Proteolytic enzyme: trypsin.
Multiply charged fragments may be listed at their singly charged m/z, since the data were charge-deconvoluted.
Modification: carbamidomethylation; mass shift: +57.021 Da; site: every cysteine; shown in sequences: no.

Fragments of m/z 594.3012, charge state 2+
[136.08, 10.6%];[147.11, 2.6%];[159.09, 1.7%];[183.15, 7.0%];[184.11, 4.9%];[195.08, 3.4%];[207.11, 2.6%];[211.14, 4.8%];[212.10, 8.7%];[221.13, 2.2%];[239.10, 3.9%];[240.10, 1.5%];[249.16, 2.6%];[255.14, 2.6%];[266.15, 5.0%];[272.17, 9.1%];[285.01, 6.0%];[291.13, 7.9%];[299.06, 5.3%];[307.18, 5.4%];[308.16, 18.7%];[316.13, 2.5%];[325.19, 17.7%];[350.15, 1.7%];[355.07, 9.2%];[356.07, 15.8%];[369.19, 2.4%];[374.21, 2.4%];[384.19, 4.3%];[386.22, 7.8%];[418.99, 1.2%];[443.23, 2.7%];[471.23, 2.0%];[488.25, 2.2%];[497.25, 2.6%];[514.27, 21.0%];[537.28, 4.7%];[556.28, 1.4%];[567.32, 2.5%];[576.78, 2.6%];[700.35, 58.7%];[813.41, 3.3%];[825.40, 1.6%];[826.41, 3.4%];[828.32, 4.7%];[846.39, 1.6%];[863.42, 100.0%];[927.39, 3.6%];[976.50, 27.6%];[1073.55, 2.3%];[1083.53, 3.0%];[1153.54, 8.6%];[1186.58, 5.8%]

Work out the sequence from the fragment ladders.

Precursor m/z 594.3012 at 2+ works out to 1186.588 Da neutral mass.

Here is the y series, read from the C-terminus and starting from water plus a proton (19.018):
y2 272.17: +253.15 = tentatively P + R, order unknown
y3 386.22: +114.05 = N
y4 514.27: +128.05 = Q
y5 700.35: +186.08 = W
y6 863.42: +163.07 = Y
y7 976.50: +113.08 = L/I
y8 1073.55: +97.05 = P
Spacing between the final y ion and MH+: 114.05 = N

b-ion series, N-terminus onward, starting at 1.007 (a proton):
b2 212.10: +211.09 = tentatively N + P, order unknown
b3 325.19: +113.09 = L/I
b4 488.25: +163.06 = Y

What the steps support is NPLYWQN<253.15>; they leave the rest open. L stands for leucine or isoleucine, which have the same mass.

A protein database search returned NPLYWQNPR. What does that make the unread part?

PR accounts for the 253.15 gap (calc. 253.154).
The whole peptide comes to 1186.588 Da, against 1186.588 measured.

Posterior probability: 99%
Explained peaks: 863.42 is y6, 700.35 is y5, 976.50 is y7, 514.27 is y4, 308.16 is b3-NH3, 325.19 is b3, 136.08 is immonium Y, 272.17 is y2, 212.10 is b2, 386.22 is y3, 183.15 is internal PL-CO, 307.18 is b3-H2O, 184.11 is a2, 211.14 is internal PL, 537.28 is y8++, 195.08 is b2-NH3, 255.14 is y2-NH3, 497.25 is y4-NH3, 369.19 is y3-NH3, 374.21 is internal PLY, 1073.55 is y8, 488.25 is b4, 471.23 is b4-NH3, 159.09 is immonium W, 350.15 is internal YW, 846.39 is y6-NH3